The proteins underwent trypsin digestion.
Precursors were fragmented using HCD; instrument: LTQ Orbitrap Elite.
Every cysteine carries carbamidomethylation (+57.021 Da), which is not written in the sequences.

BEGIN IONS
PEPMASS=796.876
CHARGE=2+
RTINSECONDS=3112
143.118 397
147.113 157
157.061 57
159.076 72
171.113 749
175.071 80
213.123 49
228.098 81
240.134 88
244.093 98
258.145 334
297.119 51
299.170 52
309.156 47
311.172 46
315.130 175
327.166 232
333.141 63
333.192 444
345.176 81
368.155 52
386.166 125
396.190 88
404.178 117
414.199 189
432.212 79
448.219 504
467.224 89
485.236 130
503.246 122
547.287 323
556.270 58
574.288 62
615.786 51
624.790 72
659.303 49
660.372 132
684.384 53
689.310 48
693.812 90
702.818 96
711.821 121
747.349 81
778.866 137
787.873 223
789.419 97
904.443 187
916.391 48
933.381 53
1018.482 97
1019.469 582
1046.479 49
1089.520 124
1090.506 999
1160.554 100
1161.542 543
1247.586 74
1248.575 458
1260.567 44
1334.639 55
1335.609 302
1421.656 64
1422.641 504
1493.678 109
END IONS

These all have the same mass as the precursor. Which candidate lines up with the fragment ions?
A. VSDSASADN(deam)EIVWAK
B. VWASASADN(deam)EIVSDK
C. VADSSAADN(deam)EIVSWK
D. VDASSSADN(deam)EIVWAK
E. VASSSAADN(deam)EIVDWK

The answer is E. b and y ions matched in the spectrum: 3 for A, 3 for B, 8 for C, 3 for D and 26 for E.

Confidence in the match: almost certain
Assignments: 1090.506 (y9), 171.113 (b2), 1019.469 (y8), 1161.542 (y10), 448.219 (y3), 1422.641 (y13), 1248.575 (y11), 333.192 (y2), 143.118 (a2), 258.145 (b3), 547.287 (y4), 1335.609 (y12), 327.166 (b4-H2O), 787.873 (parent-H2O²⁺), 414.199 (b5-H2O), 904.443 (y7), 147.113 (y1), 660.372 (y5), 485.236 (b6-H2O), 503.246 (b6), 711.821 (y13²⁺), 1493.678 (y14), 789.419 (y6), 702.818 (y13-H2O²⁺), 240.134 (b3-H2O), 345.176 (b4), 747.349 (y14²⁺), 175.071 (int. SS), 432.212 (b5), 159.076 (int. AS), 624.790 (y11²⁺), 333.141 (int. ASSS), 574.288 (b7), 556.270 (b7-H2O), 157.061 (int. SS-H2O), 933.381 (b10), 615.786 (y11-H2O²⁺), 659.303 (y12-H2O²⁺), 689.310 (b8), 1260.567 (b13)